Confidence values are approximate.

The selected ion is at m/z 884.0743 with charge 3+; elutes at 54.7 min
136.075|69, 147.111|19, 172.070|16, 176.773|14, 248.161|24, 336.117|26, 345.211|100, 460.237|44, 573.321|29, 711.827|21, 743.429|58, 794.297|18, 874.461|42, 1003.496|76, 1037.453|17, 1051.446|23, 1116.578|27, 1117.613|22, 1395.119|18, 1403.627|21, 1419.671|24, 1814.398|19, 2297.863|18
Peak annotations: {"147.111": "y1+", "248.161": "y2+", "345.211": "y3+", "460.237": "y4+", "573.321": "y5+", "743.429": "y7+", "874.461": "y8+", "1003.496": "y9+", "1116.578": "y10+", "1419.671": "y13+", "172.070": "b2+", "794.297": "b8-NH3+", "1051.446": "b11-NH3+", "336.117": "int YGD", "136.075": "immonium Y"}
Possible sequences:
* GNYGYNAATGVYGDMIEMGILDPTK, probability 90%
Mods: none; Molecular formula: C116H176N28O39S2; Monoisotopic mass: 2649.2091 Da; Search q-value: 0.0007; Measured neutral mass: 2649.201 Da

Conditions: Digestion was done with trypsin. The spectra come from Orbitrap Exploris 480, and fragmentation was by HCD.